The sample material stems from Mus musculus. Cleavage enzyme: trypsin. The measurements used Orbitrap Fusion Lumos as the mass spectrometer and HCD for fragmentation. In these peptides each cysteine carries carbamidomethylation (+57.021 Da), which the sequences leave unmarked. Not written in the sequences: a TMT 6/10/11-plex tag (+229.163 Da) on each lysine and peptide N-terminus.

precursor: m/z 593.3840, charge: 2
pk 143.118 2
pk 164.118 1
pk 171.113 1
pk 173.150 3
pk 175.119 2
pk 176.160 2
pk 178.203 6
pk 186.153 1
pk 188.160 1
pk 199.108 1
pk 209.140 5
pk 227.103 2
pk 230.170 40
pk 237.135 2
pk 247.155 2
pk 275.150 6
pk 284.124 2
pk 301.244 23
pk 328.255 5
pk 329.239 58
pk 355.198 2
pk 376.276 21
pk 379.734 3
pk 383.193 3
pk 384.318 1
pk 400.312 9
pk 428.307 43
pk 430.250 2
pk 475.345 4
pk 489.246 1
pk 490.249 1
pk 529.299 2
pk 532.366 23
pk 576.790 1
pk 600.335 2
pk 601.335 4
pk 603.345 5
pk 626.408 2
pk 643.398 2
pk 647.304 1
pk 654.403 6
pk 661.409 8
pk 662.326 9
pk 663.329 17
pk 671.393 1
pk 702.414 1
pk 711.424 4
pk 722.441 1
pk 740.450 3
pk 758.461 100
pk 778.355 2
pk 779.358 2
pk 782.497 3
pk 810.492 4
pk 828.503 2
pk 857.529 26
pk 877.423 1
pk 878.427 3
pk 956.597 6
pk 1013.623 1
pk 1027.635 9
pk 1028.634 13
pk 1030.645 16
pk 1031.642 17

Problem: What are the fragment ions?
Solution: int(PE-28) 199.108 | int(PE) 227.103 | cleaved tag 230.170 | int(PEG) 284.124 | a1 301.244 | b1 329.239 | y1 376.276 | y5(2+) 379.734 | int(VPEG) 383.193 | a2 400.312 | b2 428.307 | y2 475.345 | y3 532.366 | a4 626.408 | y4-18 643.398 | b4 654.403 | y4 661.409 | b5 711.424 | y5-18 740.450 | y5 758.461 | a6 782.497 | b6 810.492 | y6 857.529

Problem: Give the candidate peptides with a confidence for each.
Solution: VVPEGVK, 0.99

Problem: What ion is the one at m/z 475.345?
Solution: The ion at m/z 475.345 is y2, corresponding to the last 2 residues (VK), charge 1+.

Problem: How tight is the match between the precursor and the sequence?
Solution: Theoretical m/z 593.3840; mass error 0.0 ppm.